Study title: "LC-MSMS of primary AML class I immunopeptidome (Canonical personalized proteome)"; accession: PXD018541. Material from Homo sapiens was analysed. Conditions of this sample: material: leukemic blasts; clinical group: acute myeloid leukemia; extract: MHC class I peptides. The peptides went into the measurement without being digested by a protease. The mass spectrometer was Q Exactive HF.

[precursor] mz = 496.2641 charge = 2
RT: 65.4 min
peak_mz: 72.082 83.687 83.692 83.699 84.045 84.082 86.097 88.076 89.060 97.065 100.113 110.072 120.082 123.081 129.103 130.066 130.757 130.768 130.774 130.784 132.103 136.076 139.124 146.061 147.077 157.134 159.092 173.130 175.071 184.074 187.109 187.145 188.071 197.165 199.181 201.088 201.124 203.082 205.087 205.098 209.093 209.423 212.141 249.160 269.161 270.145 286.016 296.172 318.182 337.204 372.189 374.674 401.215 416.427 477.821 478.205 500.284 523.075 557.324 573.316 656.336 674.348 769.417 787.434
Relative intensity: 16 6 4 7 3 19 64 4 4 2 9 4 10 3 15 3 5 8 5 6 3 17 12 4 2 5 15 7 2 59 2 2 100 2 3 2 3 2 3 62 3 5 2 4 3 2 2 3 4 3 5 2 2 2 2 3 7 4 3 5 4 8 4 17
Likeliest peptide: KSANVSSIW, probability 0.99
Modifications: none; Formula: C44H70N12O14; Backbone bonds with an ion: 4 of 8; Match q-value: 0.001; Taxon: Homo sapiens; Neutral mass: 990.514 Da
Peak identities: 205.098 y(1), 318.182 y(2), 401.215 b(4), 500.284 b(5), 674.348 b(7), 787.434 b(8), 269.161 b(3)-H2O, 270.145 b(3)-NH3, 656.336 b(7)-H2O, 769.417 b(8)-H2O, 372.189 internal-SANV, 72.082 Imm-V, 84.082 Imm-K-NH3, 86.097 Imm-L/I, 159.092 Imm-W